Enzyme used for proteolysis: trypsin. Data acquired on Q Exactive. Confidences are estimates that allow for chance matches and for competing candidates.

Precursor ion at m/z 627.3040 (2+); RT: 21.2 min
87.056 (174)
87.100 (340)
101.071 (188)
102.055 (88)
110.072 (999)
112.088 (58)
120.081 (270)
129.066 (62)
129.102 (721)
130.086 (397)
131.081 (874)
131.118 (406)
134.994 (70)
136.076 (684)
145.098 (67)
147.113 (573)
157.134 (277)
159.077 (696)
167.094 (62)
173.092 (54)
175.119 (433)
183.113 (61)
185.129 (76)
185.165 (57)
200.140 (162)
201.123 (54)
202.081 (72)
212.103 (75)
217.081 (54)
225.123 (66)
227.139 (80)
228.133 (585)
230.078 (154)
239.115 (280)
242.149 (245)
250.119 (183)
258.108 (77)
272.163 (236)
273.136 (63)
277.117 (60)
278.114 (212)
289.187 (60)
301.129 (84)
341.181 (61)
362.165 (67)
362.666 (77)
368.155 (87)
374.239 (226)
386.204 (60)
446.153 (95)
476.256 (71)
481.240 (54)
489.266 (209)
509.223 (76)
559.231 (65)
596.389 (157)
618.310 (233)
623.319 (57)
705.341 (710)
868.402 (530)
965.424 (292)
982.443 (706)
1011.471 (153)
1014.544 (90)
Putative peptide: SAINYSEDNLK
Match confidence: 0.99
Elemental formula: C53H84N14O21; Calculated monoisotopic mass: 1252.5935 Da; Precursor mass error: -0.1 ppm; Backbone bonds with an ion: 8 of 10; Observed mass: 1252.593 Da; Order taken from the database: S1-A2, N9-L10
Ions assigned: imm N 87.056, imm E 102.055, y1-H2O 129.102, y1-NH3 130.086, a2 131.081, imm Y 136.076, y1 147.113, int(AI-CO) 157.134, b2 159.077, int(AI) 185.129, int(IN-CO) 200.140, int(DN-CO) 202.081, int(SE) 217.081, int(IN) 228.133, int(DN) 230.078, int(NY-CO) 250.119, b3 272.163, int(NY) 278.114, y3 374.239, b4 386.204, int(SEDN) 446.153, y4 489.266, y5 618.310, y6 705.341, y7 868.402, y8-NH3 965.424, y8 982.443